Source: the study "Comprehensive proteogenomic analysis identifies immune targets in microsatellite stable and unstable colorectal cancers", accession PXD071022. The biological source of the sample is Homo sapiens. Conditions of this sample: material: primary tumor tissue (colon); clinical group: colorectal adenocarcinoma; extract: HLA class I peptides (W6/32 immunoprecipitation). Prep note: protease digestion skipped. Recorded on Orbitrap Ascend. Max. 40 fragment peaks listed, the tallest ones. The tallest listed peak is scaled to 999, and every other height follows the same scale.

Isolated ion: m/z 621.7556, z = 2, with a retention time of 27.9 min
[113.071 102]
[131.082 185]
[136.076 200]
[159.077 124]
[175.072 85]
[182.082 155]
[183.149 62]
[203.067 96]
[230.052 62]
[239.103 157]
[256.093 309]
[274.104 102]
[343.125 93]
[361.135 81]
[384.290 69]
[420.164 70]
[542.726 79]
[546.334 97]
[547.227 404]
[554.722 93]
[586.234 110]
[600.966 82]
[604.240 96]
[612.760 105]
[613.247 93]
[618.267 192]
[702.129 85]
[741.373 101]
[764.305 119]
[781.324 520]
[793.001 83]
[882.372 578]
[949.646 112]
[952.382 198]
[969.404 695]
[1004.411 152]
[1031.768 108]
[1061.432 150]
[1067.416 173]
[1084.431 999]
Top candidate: ASDSTYAHGNGY 99%
Formula: C52H71N15O21 | Mass error: +1.4 ppm | Explained intensity: 83% | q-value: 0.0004
Labelled peaks:
a2	131.082
imm. Y	136.076
b2	159.077
SD-CO internal	175.072
y1	182.082
SD internal	203.067
y2	239.103
b3-H2O	256.093
b3	274.104
b4-H2O	343.125
b4	361.135
y10++	542.726
y5	547.227
y11++	586.234
precursor-H2O++	612.760
precursor-NH3++	613.247
y6	618.267
y7-NH3	764.305
y7	781.324
y8	882.372
y9-NH3	952.382
y9	969.404
b10	1004.411
b11	1061.432
y10-NH3	1067.416
y10	1084.431